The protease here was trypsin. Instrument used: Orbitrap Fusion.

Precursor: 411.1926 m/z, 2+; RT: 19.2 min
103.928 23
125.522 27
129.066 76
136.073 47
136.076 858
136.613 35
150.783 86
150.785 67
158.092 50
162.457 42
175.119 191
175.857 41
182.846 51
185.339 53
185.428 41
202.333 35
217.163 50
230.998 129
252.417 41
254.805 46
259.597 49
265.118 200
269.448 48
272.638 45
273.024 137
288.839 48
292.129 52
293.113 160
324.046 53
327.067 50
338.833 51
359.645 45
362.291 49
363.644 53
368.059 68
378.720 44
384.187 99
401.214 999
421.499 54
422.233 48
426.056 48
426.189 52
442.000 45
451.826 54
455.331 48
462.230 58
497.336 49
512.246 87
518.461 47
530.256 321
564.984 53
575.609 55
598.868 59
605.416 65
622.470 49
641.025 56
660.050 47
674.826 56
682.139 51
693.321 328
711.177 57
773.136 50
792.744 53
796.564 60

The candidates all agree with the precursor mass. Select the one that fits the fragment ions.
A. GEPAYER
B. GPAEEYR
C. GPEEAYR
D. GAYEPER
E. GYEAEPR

D = GAYEPER. b and y ions matched to peaks: 1 for A, 1 for B, 1 for C, 6 for D and 2 for E.

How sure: 0.98
Explained peaks:
b2+	129.066
immonium Y	136.076
y1-NH3+	158.092
y1+	175.119
YE-CO internal	265.118
b3+	292.129
YE internal	293.113
y3-NH3+	384.187
y3+	401.214
y4-H2O+	512.246
y4+	530.256
y5+	693.321